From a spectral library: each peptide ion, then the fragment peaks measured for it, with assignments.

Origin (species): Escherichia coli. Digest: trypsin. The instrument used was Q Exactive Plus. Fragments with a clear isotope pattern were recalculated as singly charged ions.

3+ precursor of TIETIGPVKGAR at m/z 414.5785
[101.07, 5]
[110.07, 5]
[120.08, 9]
[129.10, 38]
[133.06, 13]
[142.12, 3]
[145.06, 3]
[169.13, 4]
[173.06, 3]
[175.12, 10] (y1)
[187.14, 100] (a2)
[199.18, 4]
[203.10, 3] (internal ET-28)
[213.09, 8] (internal ET-18)
[215.14, 11] (b2)
[231.10, 8] (internal ET)
[303.18, 7] (y3)
[312.18, 7]
[326.17, 5] (b3-18)
[344.98, 10]
[425.26, 6]
[431.27, 5] (y4)
[431.92, 6]
[457.94, 3]
[458.27, 5]
[508.78, 6]
[553.36, 4]
[627.39, 8] (y6)
[627.40, 14]
[668.38, 3]
[684.41, 69] (y7)
[797.50, 32] (y8)
[898.54, 16] (y9)
[1009.58, 43] (y10-18)
[1027.59, 55] (y10)
[1073.59, 6]
[1258.71, 7]
[1394.78, 8]
[1481.82, 10]
[1538.83, 5]
Reliability: 0.99

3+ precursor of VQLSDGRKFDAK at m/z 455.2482
[110.07, 4]
[117.10, 3]
[127.09, 1]
[129.10, 7] (y1-18)
[134.99, 2]
[147.11, 3] (y1)
[157.13, 28]
[158.41, 1]
[175.12, 2]
[185.13, 8]
[204.13, 4]
[205.91, 6]
[207.91, 2]
[211.01, 2]
[218.15, 11] (y2)
[225.10, 2]
[228.13, 7] (b2)
[279.84, 2]
[358.91, 9]
[393.55, 1]
[408.12, 2]
[411.23, 5] (y7^2+)
[423.21, 4]
[512.26, 4] (y9^2+)
[531.28, 1]
[559.80, 2] (y10-18^2+)
[615.81, 2]
[623.84, 1]
[624.32, 7] (y11-17^2+)
[632.83, 7] (y11^2+)
[633.67, 2]
[806.38, 1]
[854.48, 10]
[919.47, 4] (y8-17)
[1078.58, 49]
[1136.60, 30] (y10)
[1160.62, 4]
[1177.64, 100]
[1248.62, 3]
[1290.73, 8]
Reliability: 0.99